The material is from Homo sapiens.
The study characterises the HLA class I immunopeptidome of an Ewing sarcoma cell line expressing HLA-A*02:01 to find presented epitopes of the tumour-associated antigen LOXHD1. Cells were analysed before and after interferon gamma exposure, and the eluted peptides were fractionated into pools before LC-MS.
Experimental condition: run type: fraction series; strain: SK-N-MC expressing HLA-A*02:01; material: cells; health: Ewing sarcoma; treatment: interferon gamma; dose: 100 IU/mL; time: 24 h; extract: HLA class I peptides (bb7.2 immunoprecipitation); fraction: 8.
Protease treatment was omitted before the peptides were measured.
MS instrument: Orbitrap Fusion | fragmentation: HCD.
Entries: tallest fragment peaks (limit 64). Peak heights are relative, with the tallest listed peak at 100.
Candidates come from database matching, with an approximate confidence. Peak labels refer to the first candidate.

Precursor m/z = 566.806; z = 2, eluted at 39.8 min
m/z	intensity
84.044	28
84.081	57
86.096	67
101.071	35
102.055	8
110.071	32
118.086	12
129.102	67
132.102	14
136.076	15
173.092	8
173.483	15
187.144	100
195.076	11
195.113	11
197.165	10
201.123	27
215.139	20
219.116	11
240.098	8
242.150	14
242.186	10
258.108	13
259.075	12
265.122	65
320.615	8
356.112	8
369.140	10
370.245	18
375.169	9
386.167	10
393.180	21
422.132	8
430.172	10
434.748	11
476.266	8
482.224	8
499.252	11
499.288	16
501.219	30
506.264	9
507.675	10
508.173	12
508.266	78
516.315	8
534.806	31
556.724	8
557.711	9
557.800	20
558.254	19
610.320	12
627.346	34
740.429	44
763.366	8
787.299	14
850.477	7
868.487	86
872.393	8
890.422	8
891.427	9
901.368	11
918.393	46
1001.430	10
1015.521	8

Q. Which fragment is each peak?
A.
| m/z | ion |
|---|---|
| 84.044 | Imm-E-H2O |
| 84.081 | Imm-K-NH3 |
| 86.096 | Imm-L/I |
| 101.071 | Imm-Q |
| 102.055 | Imm-E |
| 118.086 | y1 |
| 201.123 | y2-CH4SO |
| 240.098 | QE-H2O internal |
| 242.150 | IQ internal |
| 242.186 | b2 |
| 258.108 | QE internal |
| 265.122 | y2 |
| 370.245 | b3 |
| 375.169 | y3-H2O |
| 386.167 | QEQ internal |
| 393.180 | y3 |
| 434.748 | b7^2 |
| 499.252 | IQEQ internal |
| 499.288 | b4 |
| 506.264 | y4 |
| 508.266 | b8^2 |
| 534.806 | precursor-CH4SO^2 |
| 557.800 | precursor-H2O^2 |
| 610.320 | b5-NH3 |
| 627.346 | b5 |
| 740.429 | b6 |
| 763.366 | y6 |
| 850.477 | b7-H2O |
| 868.487 | b7 |
| 891.427 | y7 |
| 1015.521 | b8 |

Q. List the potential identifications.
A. KIQEQLQM[+15.9949]V, high, 99%